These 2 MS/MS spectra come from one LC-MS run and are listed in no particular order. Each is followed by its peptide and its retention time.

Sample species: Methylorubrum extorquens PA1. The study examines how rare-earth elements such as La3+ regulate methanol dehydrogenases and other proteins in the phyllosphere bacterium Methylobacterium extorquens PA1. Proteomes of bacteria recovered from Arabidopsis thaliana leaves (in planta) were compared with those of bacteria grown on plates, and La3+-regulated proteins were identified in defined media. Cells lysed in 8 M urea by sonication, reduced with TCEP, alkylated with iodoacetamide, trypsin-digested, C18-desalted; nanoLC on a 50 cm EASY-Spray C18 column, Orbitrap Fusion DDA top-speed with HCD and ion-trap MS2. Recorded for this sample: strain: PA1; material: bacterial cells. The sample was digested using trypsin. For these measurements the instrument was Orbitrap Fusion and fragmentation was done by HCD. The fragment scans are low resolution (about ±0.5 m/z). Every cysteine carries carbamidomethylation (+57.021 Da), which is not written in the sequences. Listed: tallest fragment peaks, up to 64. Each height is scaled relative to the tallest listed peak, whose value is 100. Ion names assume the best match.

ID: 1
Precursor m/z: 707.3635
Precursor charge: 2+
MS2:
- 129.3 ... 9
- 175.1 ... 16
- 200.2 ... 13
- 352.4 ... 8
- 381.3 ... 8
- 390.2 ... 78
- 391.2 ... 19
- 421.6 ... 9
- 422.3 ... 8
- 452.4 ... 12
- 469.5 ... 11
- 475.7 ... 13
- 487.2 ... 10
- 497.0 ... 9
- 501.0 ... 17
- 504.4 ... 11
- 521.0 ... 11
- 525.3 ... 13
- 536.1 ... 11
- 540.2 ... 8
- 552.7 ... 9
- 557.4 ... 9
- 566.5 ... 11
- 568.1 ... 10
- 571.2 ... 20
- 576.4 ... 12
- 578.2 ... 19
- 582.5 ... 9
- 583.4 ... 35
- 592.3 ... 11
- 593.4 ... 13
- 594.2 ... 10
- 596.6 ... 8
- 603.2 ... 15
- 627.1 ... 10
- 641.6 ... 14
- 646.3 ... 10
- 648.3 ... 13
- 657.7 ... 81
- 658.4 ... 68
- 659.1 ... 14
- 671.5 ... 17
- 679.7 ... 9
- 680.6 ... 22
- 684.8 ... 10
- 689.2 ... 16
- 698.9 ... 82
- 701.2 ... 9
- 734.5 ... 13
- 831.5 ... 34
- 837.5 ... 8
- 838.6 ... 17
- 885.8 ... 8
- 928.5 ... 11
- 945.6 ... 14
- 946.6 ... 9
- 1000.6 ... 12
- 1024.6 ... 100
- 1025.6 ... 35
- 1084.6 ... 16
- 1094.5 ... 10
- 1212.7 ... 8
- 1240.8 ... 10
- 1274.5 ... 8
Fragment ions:
175.1 y1+ +R
390.2 y3+ +SQ
576.4 y5+ +AD
734.5 y7+ +SA
831.5 y8+ +P
945.6 y9+ +N
129.3 b2+ +AG
200.2 b3+ +A
469.5 b5+ +LR
583.4 b6+ +N
680.6 b7+ +P
838.6 b9+ +SA
1024.6 b11+ +AD
928.5 y9-NH3+
1084.6 y10-NH3+
452.4 b5-NH3+
1094.5 b12-NH3+
391.2 y3+ 13C
946.6 y9+ 13C
1025.6 b11+ 13C
Candidate sequences:
- AGALRNPSAADSQR: 0.99
Elution time: 12.0 minutes

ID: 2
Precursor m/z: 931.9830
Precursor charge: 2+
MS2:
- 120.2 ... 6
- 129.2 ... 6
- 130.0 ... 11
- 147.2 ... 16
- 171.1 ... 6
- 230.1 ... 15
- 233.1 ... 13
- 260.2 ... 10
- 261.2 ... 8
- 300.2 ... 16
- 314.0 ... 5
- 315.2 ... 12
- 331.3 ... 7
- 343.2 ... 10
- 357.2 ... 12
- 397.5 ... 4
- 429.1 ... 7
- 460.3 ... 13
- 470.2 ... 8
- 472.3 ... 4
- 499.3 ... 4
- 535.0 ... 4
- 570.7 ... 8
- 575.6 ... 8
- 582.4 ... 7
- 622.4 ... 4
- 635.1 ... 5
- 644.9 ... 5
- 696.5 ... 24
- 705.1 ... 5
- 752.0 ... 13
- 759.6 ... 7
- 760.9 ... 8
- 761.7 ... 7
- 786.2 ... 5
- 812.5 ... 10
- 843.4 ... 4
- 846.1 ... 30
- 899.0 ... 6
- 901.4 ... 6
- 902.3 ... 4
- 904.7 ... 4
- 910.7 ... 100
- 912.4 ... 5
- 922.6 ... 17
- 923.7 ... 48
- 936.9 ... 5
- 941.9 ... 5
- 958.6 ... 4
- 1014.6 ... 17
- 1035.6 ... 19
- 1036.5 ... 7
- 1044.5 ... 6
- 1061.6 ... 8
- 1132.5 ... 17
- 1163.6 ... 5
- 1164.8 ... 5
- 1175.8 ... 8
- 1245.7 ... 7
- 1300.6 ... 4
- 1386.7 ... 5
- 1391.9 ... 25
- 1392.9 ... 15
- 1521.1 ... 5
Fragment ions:
147.2 y1+ +K
260.2 y2+ +I
331.3 y3+ +A
460.3 y4+ +E
759.6 y7+ +AID
922.6 y8+ +Y
1035.6 y9+ +L
1163.6 y10+ +K
582.4 y10++
1391.9 y12+ +PM
696.5 y12++
760.9 y13++ +E
846.1 y15++ +GL
230.1 b2+ +[+43.0058]-EG
343.2 b3+ +L
472.3 b4+ +E
1175.8 b10+
644.9 b11++ +I
129.2 y1-H2O+
130.0 y1-NH3+
752.0 y13-H2O++
1386.7 b12-NH3+
315.2 a3+
1036.5 y9+ 13C
1392.9 y12+ 13C
Candidate sequences:
- [+43.0058]-EGLEPMKLYAIDEAIK: 0.90
Elution time: 86.2 minutes